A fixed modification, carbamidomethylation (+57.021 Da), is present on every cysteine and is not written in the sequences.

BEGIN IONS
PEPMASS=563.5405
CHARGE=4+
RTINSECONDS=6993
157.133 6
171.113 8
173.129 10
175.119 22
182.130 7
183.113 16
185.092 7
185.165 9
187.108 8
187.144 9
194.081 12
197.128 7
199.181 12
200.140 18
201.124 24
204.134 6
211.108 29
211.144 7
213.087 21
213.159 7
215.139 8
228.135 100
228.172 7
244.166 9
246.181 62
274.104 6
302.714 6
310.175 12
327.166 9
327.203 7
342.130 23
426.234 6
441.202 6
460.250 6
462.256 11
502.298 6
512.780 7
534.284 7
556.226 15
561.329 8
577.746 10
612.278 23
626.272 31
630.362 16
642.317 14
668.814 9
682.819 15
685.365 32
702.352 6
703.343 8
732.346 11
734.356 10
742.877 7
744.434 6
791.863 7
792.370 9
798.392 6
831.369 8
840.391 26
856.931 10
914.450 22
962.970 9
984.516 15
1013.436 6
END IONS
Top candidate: VQVPDEVDWRDTHLVTDVK
ID confidence: 0.99
Also possible: none
PTMs: none | Molecular formula: C99H155N27O33 | Mass error: +2.1 ppm | Intensity explained: 58% | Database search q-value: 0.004 | Protein's organism: Caenorhabditis elegans | Measured neutral mass: 2250.133 Da | Order not fixed by the main ion series: V1-Q2, E6-V7, W9-L14, T16-D17
Assignments: VT-28 internal (173.129); VT-18 internal (183.113); PD-28 internal (185.092); LV-28 internal (185.165); VP internal (197.128); a2 (200.140); VT internal (201.124); b2-17 (211.108); PD internal (213.087); LV internal (213.159); b2 (228.135); y2-18 (228.172); y2 (246.181); b3-17 (310.175); b3 (327.203); PDE internal (342.130); VPDE internal (441.202); y4 (462.256); PDEVD internal (556.226); y5 (561.329); y16^3 (642.317); y11^2 (685.365); b18^3 (702.352); y12-17^2 (734.356); y12^2 (742.877); y14^2 (856.931); y15^2 (914.450); y16^2 (962.970)

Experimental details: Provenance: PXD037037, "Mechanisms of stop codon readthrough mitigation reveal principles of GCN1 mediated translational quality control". Species listed for the study: Caenorhabditis elegans and Homo sapiens. enzyme=trypsin. Run on Q Exactive HF, fragmented with HCD.